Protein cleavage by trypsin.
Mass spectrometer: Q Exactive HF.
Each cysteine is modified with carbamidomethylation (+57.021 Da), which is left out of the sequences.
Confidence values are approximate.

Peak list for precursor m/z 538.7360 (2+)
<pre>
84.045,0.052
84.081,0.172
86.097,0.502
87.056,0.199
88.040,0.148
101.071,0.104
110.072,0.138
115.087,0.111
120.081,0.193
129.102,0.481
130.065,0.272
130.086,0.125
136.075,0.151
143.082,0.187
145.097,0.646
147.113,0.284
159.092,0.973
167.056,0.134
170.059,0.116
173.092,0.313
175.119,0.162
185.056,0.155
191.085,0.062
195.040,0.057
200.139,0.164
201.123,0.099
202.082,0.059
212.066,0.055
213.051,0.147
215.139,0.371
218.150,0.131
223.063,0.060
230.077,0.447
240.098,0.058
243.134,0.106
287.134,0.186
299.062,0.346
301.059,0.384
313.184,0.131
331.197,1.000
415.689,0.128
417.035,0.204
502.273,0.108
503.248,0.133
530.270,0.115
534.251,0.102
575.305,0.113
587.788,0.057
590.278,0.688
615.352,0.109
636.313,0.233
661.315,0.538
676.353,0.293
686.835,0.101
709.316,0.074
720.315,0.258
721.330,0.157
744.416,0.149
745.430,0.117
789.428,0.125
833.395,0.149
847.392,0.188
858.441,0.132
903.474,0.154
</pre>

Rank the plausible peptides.
1) DNWASGDPSK (99%)

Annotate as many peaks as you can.
y(1)+ 147.113
y(3)+ 331.197
y(5)+ 503.248
y(6)+ 590.278
y(7)+ 661.315
y(8)+ 847.392
b(2)+ 230.077
y(1)-H2O+ 129.102
y(1)-NH3+ 130.086
y(3)-H2O+ 313.184
y(8)-NH3++ 415.689
b(2)-H2O+ 212.066
b(2)-NH3+ 213.051
a(1)+ 88.040
a(2)+ 202.082
Imm-K-NH3 84.081
Imm-N 87.056
Imm-W 159.092

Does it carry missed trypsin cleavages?
Missed cleavages: none.

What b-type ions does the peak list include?
b2.